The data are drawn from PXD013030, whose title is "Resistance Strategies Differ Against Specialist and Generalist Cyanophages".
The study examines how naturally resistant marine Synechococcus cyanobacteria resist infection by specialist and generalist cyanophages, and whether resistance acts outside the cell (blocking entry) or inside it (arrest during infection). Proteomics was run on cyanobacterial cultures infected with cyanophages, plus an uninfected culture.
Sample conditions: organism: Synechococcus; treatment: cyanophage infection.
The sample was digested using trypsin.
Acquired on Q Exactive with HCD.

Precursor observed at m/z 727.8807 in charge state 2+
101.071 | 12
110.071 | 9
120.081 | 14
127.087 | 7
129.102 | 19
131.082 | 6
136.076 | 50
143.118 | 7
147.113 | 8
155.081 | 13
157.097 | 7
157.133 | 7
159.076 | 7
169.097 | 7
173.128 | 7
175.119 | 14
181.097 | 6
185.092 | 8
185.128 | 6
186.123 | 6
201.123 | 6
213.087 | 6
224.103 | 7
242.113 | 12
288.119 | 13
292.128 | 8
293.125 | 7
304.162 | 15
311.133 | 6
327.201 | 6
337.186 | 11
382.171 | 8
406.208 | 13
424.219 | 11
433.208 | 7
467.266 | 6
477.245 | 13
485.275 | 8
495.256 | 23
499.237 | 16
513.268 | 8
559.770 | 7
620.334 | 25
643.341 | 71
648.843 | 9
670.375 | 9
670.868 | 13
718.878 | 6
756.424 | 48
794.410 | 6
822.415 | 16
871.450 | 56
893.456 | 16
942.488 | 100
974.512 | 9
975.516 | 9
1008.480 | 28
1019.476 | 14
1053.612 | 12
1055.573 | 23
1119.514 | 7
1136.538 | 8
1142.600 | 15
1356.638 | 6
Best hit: ASGPSLADLPIEER [99%]
PTMs: none
Theoretical neutral mass: 1453.7413 Da
Bond coverage: 11 of 13
Measured neutral mass: 1453.747 Da
Order taken from the database: A1-S2, P10-I11
Fragment assignments: 127.09 = int(GP-CO) | 131.08 = a2 | 155.08 = int(GP) | 157.10 = int(PS-CO) | 157.13 = int(LA-CO) | 159.08 = b2 | 173.13 = int(SL-CO) | 175.12 = y1 | 185.09 = int(PS) | 185.13 = int(LA) | 201.12 = int(SL) | 224.10 = int(SGP-H2O) | 242.11 = int(SGP) | 304.16 = y2 | 382.17 = b5-H2O | 433.21 = y3 | 485.28 = a6 | 495.26 = b6-H2O | 513.27 = b6 | 620.33 = y11²⁺ | 643.34 = y5 | 648.84 = y12²⁺ | 718.88 = parent-H2O²⁺ | 756.42 = y6 | 794.41 = b9-H2O | 871.45 = y7 | 942.49 = y8 | 1055.57 = y9 | 1142.60 = y10